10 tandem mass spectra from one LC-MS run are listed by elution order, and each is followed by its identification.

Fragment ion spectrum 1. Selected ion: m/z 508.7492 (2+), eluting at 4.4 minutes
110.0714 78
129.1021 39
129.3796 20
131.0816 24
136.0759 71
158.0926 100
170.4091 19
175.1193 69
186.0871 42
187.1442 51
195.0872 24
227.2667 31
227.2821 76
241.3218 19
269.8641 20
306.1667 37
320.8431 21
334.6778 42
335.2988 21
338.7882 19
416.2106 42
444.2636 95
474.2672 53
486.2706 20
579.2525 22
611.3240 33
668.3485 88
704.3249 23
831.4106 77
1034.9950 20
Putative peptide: NAYGHGIER 99%
Annotated peaks: H immonium = 110.0714, Y immonium = 136.0759, a2+ = 158.0926, y1+ = 175.1193, b2+ = 186.0871, int. GH = 195.0872, y5++ = 306.1667, y6++ = 334.6778, y7++ = 416.2106, y4+ = 474.2672, y5+ = 611.3240, y6+ = 668.3485, y7+ = 831.4106

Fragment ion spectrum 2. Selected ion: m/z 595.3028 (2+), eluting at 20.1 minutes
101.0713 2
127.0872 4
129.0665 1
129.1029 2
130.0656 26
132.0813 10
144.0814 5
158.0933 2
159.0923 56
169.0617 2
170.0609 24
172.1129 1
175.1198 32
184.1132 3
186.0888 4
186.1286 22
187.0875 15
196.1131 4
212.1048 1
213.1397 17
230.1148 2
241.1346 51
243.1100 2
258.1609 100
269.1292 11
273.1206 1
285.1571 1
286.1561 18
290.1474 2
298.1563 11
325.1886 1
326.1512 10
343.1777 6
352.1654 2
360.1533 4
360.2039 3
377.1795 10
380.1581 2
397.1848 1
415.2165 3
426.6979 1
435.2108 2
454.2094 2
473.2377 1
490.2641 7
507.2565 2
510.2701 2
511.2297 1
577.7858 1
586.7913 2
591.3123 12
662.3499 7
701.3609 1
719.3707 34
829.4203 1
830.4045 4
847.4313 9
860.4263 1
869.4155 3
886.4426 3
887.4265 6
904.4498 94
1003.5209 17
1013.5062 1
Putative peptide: WVGQGATISDR 99%
Annotated peaks: Q immonium = 101.0713, int. GA = 129.0665, y1-NH3+ = 158.0933, W immonium = 159.0923, y1+ = 175.1198, int. GQ = 186.0888, int. GAT-H2O = 212.1048, int. GAT = 230.1148, int. GQG = 243.1100, a2+ = 258.1609, y2-NH3+ = 273.1206, int. VGQ = 285.1571, b2+ = 286.1561, y2+ = 290.1474, b3+ = 343.1777, y3-NH3+ = 360.1533, y3+ = 377.1795, y8-H2O++ = 415.2165, b4-NH3+ = 454.2094, y4-NH3+ = 473.2377, y4+ = 490.2641, b5-NH3+ = 511.2297, precursor-NH3++ = 586.7913, y5+ = 591.3123, y6+ = 662.3499, y7-H2O+ = 701.3609, y7+ = 719.3707, y8-H2O+ = 829.4203, y8-NH3+ = 830.4045, y8+ = 847.4313, y9-H2O+ = 886.4426, y9-NH3+ = 887.4265, y9+ = 904.4498, y10+ = 1003.5209

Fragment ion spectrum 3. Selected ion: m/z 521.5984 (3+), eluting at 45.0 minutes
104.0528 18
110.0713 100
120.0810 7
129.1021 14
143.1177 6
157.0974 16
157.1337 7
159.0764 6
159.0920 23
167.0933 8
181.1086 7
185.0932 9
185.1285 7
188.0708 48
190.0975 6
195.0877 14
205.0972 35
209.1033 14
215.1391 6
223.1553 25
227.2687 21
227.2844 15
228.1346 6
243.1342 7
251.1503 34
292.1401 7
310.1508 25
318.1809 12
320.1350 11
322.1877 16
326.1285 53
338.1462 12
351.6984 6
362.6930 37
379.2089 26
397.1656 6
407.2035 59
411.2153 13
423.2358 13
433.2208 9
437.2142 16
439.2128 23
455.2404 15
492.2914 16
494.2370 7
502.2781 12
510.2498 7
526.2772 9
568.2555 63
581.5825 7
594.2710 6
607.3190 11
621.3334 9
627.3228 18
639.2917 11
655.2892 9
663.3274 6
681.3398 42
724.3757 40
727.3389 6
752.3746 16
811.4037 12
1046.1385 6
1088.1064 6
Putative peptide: MGHIELASPTAHIW 99%
Annotated peaks: M immonium = 104.0528, H immonium = 110.0713, int. SP-CO = 157.0974, int. LA-CO = 157.1337, int. AS = 159.0764, W immonium = 159.0920, int. GH-CO = 167.0933, int. AH-CO = 181.1086, int. SP = 185.0932, int. LA = 185.1285, int. GH = 195.0877, y1+ = 205.0972, int. AH = 209.1033, int. IE-CO = 215.1391, int. HI-CO = 223.1553, int. IE = 243.1342, int. HI = 251.1503, int. TAH-H2O = 292.1401, int. TAH = 310.1508, y2+ = 318.1809, int. AHI = 322.1877, b3+ = 326.1285, y6++ = 362.6930, int. PTAH = 407.2035, a4+ = 411.2153, int. TAHI = 423.2358, int. GHIE = 437.2142, b4+ = 439.2128, y3+ = 455.2404, b10-H2O++ = 510.2498, y4+ = 526.2772, b5+ = 568.2555, y5+ = 627.3228, b6-H2O+ = 663.3274, b6+ = 681.3398, y6+ = 724.3757, b7+ = 752.3746, y7+ = 811.4037

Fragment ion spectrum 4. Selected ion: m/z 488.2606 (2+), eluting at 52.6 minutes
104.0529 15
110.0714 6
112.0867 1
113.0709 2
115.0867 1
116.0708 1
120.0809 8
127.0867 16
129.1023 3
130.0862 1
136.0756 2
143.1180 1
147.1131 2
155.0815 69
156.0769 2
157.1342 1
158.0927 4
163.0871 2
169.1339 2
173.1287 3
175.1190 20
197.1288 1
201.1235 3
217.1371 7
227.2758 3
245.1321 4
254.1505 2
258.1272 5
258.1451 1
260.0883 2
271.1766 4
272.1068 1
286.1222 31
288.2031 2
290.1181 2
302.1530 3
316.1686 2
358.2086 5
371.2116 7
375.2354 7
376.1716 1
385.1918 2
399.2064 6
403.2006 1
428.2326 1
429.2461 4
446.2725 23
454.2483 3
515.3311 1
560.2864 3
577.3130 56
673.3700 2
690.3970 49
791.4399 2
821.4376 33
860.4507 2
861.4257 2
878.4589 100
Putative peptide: PGMLMASLR 99%
Annotated peaks: M immonium = 104.0529, R-NH3 immonium = 112.0867, a2+ = 127.0867, b2+ = 155.0815, y1-NH3+ = 158.0927, int. SL-CO = 173.1287, y1+ = 175.1190, int. SL = 201.1235, int. ML-CO = 217.1371, int. ML = 245.1321, a3+ = 258.1272, y2-NH3+ = 271.1766, int. MAS-H2O = 272.1068, b3+ = 286.1222, y2+ = 288.2031, int. MAS = 290.1181, int. GML = 302.1530, int. LMA = 316.1686, y3-NH3+ = 358.2086, a4+ = 371.2116, y3+ = 375.2354, int. MLM = 376.1716, b4+ = 399.2064, int. LMAS = 403.2006, y4-NH3+ = 429.2461, y4+ = 446.2725, y5-NH3+ = 560.2864, y5+ = 577.3130, y6-NH3+ = 673.3700, y6+ = 690.3970, y7+ = 821.4376, y8-H2O+ = 860.4507, y8-NH3+ = 861.4257, y8+ = 878.4589

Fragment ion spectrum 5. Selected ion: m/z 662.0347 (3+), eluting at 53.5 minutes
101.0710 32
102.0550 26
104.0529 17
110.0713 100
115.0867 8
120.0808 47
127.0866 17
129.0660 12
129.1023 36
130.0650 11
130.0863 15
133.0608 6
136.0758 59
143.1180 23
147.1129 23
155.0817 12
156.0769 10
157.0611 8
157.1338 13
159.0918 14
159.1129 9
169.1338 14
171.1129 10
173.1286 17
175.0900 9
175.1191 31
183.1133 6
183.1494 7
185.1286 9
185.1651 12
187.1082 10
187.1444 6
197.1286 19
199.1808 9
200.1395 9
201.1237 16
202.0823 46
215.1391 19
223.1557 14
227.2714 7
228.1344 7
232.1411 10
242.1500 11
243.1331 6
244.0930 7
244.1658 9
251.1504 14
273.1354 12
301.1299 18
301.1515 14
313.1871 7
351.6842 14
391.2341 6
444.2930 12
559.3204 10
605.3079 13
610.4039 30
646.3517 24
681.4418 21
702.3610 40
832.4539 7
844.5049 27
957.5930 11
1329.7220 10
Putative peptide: SNVLQIENELYAPIRPK 99%
Annotated peaks: Q immonium = 101.0710, E immonium = 102.0550, y1-H2O+ = 129.1023, y1-NH3+ = 130.0863, Y immonium = 136.0758, y1+ = 147.1129, b2+ = 202.0823, y2+ = 244.1658, b3+ = 301.1515, y5+ = 610.4039, y6+ = 681.4418, y7+ = 844.5049, y8+ = 957.5930, y11+ = 1329.7220

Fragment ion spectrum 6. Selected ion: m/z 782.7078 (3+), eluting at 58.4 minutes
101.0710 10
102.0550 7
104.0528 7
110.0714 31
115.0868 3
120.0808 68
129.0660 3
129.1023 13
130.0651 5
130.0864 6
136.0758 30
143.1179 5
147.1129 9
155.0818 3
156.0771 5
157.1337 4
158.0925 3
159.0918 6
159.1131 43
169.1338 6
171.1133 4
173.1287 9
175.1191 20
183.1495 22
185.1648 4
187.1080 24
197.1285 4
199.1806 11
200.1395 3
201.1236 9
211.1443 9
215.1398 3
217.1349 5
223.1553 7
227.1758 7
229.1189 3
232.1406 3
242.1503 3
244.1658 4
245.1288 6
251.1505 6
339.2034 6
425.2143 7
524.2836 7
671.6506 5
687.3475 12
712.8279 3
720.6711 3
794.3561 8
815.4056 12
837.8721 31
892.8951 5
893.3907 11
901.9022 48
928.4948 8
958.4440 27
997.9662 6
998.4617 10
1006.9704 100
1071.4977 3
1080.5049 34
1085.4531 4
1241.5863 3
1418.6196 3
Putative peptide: SVFPIQSYSGNSELQYVSYR plus a sodium ion in place of a proton (+21.982 Da), site not determined 90%
Annotated peaks: Q immonium = 101.0710, F immonium = 120.0808, Y immonium = 136.0758, y1-NH3+ = 158.0925, a2+ = 159.1131, y1+ = 175.1191, int. PI-CO = 183.1495, b2+ = 187.1080, int. PI = 211.1443, int. FP-CO = 217.1349, int. IQ = 242.1503, int. FP = 245.1288, int. PIQ = 339.2034, y3+ = 425.2143, y4+ = 524.2836, y17+++ = 671.6506, y5+ = 687.3475, y12++ = 712.8279, y18+++ = 720.6711, y13++ = 794.3561, y6+ = 815.4056, y14++ = 837.8721, y15-H2O++ = 892.8951, y15-NH3++ = 893.3907, y15++ = 901.9022, y7+ = 928.4948, y16++ = 958.4440, y17-H2O++ = 997.9662, y17-NH3++ = 998.4617, y17++ = 1006.9704, y18-H2O++ = 1071.4977, y18++ = 1080.5049, b13+ = 1418.6196

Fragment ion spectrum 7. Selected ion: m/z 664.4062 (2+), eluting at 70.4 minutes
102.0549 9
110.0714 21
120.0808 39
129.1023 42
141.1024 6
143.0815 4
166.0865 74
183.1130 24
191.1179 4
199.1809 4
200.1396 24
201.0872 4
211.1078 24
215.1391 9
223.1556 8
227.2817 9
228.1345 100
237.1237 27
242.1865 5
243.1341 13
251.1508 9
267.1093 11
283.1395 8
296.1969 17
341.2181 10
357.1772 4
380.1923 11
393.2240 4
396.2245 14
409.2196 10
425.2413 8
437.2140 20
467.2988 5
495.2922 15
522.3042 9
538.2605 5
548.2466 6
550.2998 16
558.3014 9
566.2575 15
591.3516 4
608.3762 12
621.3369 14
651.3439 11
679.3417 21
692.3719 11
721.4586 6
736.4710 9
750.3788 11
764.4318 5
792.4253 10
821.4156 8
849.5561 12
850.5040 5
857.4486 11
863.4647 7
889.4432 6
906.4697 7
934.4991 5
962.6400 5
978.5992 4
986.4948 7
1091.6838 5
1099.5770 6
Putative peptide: IKPGQLVLLEAF 98%
Annotated peaks: E immonium = 102.0549, F immonium = 120.0808, y1+ = 166.0865, y2+ = 237.1237, b2+ = 242.1865, int. PGQ = 283.1395, int. QLV = 341.2181, int. PGQL = 396.2245, int. PGQLV = 495.2922, int. PGQLVL = 608.3762, b7+ = 736.4710, b8+ = 849.5561, b9+ = 962.6400, b10+ = 1091.6838

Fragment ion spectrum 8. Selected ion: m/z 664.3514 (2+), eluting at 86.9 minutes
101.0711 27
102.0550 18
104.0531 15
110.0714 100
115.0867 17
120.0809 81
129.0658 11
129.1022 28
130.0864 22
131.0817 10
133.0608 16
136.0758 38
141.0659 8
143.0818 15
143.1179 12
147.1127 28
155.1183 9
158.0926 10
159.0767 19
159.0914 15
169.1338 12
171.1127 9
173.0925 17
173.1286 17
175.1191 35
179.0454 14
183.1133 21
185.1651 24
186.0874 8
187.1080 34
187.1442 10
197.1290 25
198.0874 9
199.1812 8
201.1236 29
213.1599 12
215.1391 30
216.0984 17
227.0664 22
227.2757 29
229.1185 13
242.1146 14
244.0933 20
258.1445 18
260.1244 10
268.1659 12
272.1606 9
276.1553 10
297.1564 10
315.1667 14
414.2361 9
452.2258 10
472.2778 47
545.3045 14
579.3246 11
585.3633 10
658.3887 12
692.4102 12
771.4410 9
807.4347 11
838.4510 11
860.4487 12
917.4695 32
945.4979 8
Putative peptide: ELDQAWLPVEK 85% / anything else 15%
Annotated peaks: Q immonium = 101.0711, a1+ = 102.0550, y1-H2O+ = 129.1022, y1-NH3+ = 130.0864, y1+ = 147.1127, W immonium = 159.0914, a2+ = 215.1391, y2-H2O+ = 258.1445, y2+ = 276.1553, y4+ = 472.2778, y5+ = 585.3633, y6+ = 771.4410

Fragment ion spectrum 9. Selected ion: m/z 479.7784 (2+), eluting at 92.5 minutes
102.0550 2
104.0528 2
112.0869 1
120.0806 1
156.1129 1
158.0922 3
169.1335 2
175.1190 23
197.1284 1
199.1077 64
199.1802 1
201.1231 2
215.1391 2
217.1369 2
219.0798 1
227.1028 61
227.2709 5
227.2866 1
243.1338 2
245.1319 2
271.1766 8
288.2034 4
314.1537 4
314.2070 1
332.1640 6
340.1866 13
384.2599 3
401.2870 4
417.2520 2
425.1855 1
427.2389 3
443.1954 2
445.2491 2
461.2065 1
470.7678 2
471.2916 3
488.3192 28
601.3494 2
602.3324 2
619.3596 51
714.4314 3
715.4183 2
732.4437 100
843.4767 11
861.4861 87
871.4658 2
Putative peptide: PELMSLLR 90%
Annotated peaks: E immonium = 102.0550, M immonium = 104.0528, R-NH3 immonium = 112.0869, y1-NH3+ = 158.0922, y1+ = 175.1190, a2+ = 199.1077, int. SL = 201.1231, int. EL-CO = 215.1391, int. LM-CO = 217.1369, int. MS = 219.0798, b2+ = 227.1028, int. EL = 243.1338, int. LM = 245.1319, y2-NH3+ = 271.1766, y2+ = 288.2034, int. LMS-H2O = 314.1537, int. SLL = 314.2070, int. LMS = 332.1640, b3+ = 340.1866, y3-NH3+ = 384.2599, y3+ = 401.2870, int. LMSL = 445.2491, int. ELMS = 461.2065, precursor-H2O++ = 470.7678, y4-NH3+ = 471.2916, y4+ = 488.3192, y5-H2O+ = 601.3494, y5-NH3+ = 602.3324, y5+ = 619.3596, y6-H2O+ = 714.4314, y6-NH3+ = 715.4183, y6+ = 732.4437, y7-H2O+ = 843.4767, y7+ = 861.4861

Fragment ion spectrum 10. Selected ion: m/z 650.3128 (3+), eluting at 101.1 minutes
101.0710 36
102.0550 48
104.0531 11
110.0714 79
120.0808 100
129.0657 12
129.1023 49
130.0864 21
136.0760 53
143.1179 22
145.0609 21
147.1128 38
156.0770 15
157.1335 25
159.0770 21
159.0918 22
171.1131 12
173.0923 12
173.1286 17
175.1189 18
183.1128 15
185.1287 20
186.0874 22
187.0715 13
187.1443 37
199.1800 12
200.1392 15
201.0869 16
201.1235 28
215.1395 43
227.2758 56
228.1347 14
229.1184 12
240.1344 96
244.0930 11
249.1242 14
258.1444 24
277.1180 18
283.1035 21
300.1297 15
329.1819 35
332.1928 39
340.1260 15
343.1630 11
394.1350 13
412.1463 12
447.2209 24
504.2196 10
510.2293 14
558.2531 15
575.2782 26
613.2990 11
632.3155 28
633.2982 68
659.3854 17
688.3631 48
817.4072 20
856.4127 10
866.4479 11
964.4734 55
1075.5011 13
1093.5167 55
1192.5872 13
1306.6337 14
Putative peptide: [+43.0058]-TLAEGQNVEFEIQDGQK 85% / anything else 15%
Annotated peaks: Q immonium = 101.0710, E immonium = 102.0550, F immonium = 120.0808, y1-H2O+ = 129.1023, y1-NH3+ = 130.0864, b1+ = 145.0609, y1+ = 147.1128, b2-H2O+ = 240.1344, b2+ = 258.1444, int. GQN = 300.1297, b3+ = 329.1819, y3+ = 332.1928, int. NVE = 343.1630, y4+ = 447.2209, y5-NH3+ = 558.2531, y5+ = 575.2782, y6+ = 688.3631, y7+ = 817.4072, b8+ = 856.4127, y8+ = 964.4734, y9-H2O+ = 1075.5011, y9+ = 1093.5167, y10+ = 1192.5872, y11+ = 1306.6337

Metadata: Digest: trypsin. Precursor fragmentation: HCD.